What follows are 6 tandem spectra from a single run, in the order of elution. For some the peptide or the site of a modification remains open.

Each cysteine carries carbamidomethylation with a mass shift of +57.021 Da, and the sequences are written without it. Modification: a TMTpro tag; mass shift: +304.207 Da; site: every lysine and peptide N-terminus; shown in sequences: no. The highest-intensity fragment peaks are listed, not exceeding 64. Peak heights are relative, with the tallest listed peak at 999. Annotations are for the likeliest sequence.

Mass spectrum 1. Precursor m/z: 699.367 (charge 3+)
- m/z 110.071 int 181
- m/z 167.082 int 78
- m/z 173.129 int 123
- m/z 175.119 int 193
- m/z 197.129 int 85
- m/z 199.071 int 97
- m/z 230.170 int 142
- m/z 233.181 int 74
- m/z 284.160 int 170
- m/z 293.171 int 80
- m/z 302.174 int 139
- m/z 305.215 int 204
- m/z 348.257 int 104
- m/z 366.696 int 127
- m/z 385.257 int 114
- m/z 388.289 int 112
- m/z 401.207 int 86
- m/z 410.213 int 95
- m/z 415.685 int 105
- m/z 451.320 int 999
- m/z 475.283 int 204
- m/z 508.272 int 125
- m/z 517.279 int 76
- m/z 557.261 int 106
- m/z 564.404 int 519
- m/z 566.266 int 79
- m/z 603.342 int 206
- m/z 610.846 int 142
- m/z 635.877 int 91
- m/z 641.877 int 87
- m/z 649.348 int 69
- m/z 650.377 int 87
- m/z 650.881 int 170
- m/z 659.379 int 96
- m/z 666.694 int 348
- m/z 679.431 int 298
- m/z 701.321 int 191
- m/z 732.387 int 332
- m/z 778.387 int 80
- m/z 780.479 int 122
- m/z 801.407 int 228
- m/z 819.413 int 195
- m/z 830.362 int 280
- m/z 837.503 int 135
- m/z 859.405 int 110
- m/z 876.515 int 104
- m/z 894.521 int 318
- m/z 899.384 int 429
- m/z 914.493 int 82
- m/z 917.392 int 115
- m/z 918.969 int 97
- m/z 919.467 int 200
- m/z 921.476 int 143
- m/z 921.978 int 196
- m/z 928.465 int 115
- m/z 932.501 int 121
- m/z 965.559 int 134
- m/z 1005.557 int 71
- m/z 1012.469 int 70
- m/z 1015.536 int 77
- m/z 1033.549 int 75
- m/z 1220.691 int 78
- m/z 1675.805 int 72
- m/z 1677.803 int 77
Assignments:
451.320 → y(1)
564.404 → y(2)
679.431 → y(3)
780.479 → y(4)
837.503 → y(5)
894.521 → y(6)
965.559 → y(7)
701.321 → b(3)
830.362 → b(4)
917.392 → b(5)
876.515 → y(6)-H2O
475.283 → b(2)-H3PO4
603.342 → b(3)-H3PO4
732.387 → b(4)-H3PO4
819.413 → b(5)-H3PO4
899.384 → b(5)-H2O
932.501 → b(6)-H3PO4
1012.469 → b(6)-H2O
1033.549 → b(7)-H3PO4
284.160 → internal SLT-H2O
302.174 → internal SLT
305.215 → intact tag
Ranked matches:
  S(+79.97)TQESLTAGGTDLK, 75%
  ST(+79.97)QESLTAGGTDLK, 20%
The doubt is over which residue is modified.

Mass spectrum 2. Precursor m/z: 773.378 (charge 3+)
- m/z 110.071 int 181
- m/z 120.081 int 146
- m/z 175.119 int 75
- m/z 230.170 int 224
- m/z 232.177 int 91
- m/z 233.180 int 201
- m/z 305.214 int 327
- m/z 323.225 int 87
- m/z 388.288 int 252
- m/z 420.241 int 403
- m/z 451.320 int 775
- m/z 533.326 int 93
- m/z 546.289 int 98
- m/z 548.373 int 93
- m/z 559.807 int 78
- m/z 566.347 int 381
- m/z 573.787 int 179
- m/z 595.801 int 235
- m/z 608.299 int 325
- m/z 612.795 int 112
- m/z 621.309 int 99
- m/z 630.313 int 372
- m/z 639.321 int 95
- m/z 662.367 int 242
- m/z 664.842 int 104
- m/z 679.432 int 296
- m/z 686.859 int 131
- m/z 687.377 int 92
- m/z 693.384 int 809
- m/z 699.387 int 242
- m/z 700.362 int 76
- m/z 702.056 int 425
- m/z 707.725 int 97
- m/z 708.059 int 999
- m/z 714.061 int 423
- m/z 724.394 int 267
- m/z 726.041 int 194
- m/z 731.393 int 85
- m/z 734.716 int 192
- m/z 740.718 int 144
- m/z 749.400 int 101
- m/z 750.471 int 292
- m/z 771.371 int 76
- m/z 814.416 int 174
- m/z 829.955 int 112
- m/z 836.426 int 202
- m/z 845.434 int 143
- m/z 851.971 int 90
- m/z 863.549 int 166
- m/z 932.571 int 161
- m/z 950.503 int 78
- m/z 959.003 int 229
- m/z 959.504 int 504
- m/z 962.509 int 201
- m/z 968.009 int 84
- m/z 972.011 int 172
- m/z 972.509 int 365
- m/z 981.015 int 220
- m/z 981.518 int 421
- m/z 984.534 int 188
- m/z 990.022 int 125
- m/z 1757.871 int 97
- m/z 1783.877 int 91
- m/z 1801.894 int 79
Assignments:
451.320 → y(1)
566.347 → y(2)
679.432 → y(3)
750.471 → y(4)
863.549 → y(5)
420.241 → b(1)
533.326 → b(2)
662.367 → b(3)
749.400 → b(4)
932.571 → y(6)-H3PO4
731.393 → b(4)-H2O
595.801 → b(8)-H3PO4^2
740.718 → precursor-H3PO4^3
305.214 → intact tag
Ranked matches:
  DLESTS(+79.97)RDS(+79.97)LALDK, 55%
  DLEST(+79.97)SRDS(+79.97)LALDK, 35%
The doubt is over which residue is modified.

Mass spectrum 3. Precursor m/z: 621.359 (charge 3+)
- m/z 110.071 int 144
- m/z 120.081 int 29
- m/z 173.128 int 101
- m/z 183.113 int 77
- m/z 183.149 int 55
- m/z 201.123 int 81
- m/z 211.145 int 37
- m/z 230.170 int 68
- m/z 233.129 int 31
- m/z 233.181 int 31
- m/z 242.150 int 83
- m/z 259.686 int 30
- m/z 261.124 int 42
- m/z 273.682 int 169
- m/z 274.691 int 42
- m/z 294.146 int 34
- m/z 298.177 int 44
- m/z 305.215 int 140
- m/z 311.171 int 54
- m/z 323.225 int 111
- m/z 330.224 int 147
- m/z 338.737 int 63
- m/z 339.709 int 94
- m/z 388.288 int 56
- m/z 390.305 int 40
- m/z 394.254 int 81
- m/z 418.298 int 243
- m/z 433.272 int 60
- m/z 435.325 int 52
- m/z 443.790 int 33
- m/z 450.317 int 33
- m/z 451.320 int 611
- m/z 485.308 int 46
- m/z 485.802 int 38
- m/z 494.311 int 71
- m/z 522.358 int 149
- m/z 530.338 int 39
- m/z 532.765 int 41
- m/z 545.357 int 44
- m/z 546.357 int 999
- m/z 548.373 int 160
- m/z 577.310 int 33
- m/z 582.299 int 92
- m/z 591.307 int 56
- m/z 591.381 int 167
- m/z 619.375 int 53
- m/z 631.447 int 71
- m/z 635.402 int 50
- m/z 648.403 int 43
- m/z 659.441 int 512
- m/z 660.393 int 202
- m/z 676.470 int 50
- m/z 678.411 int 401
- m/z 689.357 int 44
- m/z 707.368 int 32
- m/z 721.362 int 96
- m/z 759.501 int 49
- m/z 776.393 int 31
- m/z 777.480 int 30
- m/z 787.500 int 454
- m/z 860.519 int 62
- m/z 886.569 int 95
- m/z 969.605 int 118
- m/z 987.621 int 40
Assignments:
451.320 → y(1)
522.358 → y(2)
689.357 → y(3)
776.393 → y(4)
418.298 → b(1)
546.357 → b(2)
659.441 → b(3)
787.500 → b(4)
886.569 → b(5)
987.621 → b(6)
591.381 → y(3)-H3PO4
678.411 → y(4)-H3PO4
339.709 → y(4)-H3PO4^2
777.480 → y(5)-H3PO4
969.605 → b(6)-H2O
390.305 → a(1)
631.447 → a(3)
759.501 → a(4)
173.128 → internal VT-CO
183.113 → internal VT-H2O
201.123 → internal VT
242.150 → internal QL
305.215 → intact tag
Ranked matches:
  LQLQVTVSS(+79.97)AK, 98%
Explained intensity: 64%; Residues whose order the peaks leave open: none

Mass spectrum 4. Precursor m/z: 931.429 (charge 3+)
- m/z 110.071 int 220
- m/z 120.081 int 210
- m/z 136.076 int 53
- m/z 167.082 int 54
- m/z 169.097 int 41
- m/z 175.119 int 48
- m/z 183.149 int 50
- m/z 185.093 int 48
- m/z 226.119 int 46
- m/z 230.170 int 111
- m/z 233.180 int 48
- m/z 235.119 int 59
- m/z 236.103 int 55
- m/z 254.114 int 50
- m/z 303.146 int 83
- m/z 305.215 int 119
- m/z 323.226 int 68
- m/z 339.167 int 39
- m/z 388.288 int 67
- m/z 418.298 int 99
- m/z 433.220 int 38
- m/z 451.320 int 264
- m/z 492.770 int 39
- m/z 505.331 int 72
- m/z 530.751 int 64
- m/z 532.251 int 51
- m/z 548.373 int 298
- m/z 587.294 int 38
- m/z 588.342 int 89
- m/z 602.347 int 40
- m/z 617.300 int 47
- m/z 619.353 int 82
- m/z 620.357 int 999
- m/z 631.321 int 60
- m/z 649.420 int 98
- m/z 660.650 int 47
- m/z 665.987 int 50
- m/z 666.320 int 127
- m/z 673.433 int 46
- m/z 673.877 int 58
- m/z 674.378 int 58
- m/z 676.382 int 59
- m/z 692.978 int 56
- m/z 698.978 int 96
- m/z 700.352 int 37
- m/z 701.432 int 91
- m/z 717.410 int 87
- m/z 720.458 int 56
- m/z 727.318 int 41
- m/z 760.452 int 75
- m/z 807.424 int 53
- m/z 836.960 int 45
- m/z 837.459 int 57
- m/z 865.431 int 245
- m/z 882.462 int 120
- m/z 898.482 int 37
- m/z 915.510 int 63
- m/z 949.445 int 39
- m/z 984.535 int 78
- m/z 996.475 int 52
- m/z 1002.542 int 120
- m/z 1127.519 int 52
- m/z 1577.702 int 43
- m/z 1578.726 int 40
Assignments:
303.146 → y(2)
532.251 → y(4)
631.321 → y(5)
865.431 → y(7)
433.220 → y(7)^2
996.475 → y(8)
1127.519 → y(9)
418.298 → b(1)
505.331 → b(2)
620.357 → b(3)
717.410 → b(4)
915.510 → b(6)
1002.542 → b(7)
602.347 → b(3)-H2O
984.535 → b(7)-H2O
167.082 → internal SP-H2O
185.093 → internal SP
235.119 → internal PH
700.352 → internal PHVQTH
110.071 → H immonium
120.081 → F immonium
305.215 → intact tag
Ranked matches:
  LSDPPTSPSS(+79.97)PSQMMPHVQTHF, 55%
  LSDPPTSPSSPS(+79.97)QMMPHVQTHF, 20%
  LSDPPTSPS(+79.97)SPSQMMPHVQTHF, 15%
  LSDPPTS(+79.97)PSSPSQMMPHVQTHF, 10%
The doubt is over which residue is modified.

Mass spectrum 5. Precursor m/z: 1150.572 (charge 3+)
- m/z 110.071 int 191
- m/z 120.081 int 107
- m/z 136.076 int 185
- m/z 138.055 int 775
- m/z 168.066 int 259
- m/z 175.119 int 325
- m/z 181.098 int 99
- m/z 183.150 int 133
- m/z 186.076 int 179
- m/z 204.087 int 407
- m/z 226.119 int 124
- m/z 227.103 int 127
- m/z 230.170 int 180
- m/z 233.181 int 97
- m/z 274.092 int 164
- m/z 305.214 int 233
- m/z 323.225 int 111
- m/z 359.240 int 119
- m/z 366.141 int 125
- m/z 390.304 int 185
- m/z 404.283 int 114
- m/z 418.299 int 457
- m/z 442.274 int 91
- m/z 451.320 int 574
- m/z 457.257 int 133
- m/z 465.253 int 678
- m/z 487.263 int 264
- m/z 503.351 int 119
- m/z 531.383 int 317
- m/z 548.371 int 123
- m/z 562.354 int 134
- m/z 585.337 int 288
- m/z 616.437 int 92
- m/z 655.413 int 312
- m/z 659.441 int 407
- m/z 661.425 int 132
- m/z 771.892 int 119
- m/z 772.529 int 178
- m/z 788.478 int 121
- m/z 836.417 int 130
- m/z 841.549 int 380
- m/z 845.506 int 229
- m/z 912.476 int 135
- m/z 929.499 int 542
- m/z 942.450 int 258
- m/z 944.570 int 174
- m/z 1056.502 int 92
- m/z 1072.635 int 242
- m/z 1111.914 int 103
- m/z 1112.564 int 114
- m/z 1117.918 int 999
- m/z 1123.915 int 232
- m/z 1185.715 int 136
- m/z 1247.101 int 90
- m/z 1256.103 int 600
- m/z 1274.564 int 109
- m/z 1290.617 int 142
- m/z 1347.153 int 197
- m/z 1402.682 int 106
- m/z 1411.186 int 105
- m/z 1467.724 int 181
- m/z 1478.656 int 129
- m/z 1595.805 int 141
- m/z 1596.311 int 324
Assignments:
175.119 → y(1)
359.240 → y(3)
585.337 → y(5)
929.499 → y(8)
465.253 → y(8)^2
1256.103 → y(24)^2
418.299 → b(1)
531.383 → b(2)
659.441 → b(3)
772.529 → b(4)
912.476 → y(8)-NH3
1274.564 → y(11)-NH3
1478.656 → y(13)-NH3
1247.101 → y(24)-H2O^2
1290.617 → y(25)-H3PO4^2
1347.153 → y(26)-H3PO4^2
1411.186 → y(27)-H3PO4^2
1467.724 → y(28)-H3PO4^2
841.549 → b(5)-H3PO4
390.304 → a(1)
1117.918 → precursor-H3PO4^3
227.103 → internal PE
120.081 → F immonium
305.214 → intact tag
Ranked matches:
  LLQIS(+79.97)PSSGTTVTSVVGFSCDGMRPEAIR, 90%
Explained intensity: 48%; Residues whose order the peaks leave open: P6-D21, G22-R24, P25-E26, A27-I28

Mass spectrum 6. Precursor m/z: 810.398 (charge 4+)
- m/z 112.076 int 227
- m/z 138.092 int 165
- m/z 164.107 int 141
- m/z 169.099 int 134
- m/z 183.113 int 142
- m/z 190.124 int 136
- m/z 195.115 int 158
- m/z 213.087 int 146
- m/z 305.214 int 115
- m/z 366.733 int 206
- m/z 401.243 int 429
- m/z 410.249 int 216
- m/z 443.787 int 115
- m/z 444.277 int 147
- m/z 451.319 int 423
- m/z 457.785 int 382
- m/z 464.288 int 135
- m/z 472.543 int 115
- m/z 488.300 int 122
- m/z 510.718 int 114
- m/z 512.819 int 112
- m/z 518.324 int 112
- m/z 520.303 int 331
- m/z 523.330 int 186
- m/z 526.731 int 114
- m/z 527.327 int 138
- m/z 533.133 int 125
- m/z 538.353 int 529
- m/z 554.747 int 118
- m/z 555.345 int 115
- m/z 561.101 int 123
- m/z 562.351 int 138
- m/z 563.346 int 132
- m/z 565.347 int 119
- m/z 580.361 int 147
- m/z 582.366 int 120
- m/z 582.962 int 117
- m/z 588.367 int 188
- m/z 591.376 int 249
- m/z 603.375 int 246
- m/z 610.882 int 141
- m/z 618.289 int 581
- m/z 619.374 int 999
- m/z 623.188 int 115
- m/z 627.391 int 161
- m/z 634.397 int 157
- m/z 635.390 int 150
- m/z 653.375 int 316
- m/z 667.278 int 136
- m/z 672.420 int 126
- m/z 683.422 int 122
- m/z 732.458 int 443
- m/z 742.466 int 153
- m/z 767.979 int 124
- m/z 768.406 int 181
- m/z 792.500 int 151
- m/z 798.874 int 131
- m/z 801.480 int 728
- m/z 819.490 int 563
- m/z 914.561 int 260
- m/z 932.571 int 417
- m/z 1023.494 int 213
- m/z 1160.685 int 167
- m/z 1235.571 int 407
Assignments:
451.319 → y(1)
538.353 → y(2)
653.375 → y(3)
768.406 → y(4)
667.278 → y(9)^2
520.303 → b(3)
619.374 → b(4)
732.458 → b(5)
819.490 → b(6)
932.571 → b(7)
1160.685 → b(9)
1023.494 → y(7)-H3PO4
1235.571 → y(9)-H3PO4
618.289 → y(9)-H3PO4^2
801.480 → b(6)-H2O
914.561 → b(7)-H2O
591.376 → a(4)
213.087 → internal PD
305.214 → intact tag
Ranked matches:
  TGGVLSLIDCTLIEEPDAS(+79.97)DDDSK, 99%
Explained intensity: 51%; Residues whose order the peaks leave open: T1-G3, I8-D9, C10-E15, P16-D20

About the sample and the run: Species: Homo sapiens. Recorded for this sample: strain: HEC-50B; material: cells; time: 12 days culture; extract: phosphopeptides (Fe-NTA enrichment); mixed conditions: wild type and MAPK14 knockout, 2D monolayer and 3D spheroid; fraction: 4. Enzyme used for proteolysis: trypsin. Setup: Orbitrap Exploris 480, HCD.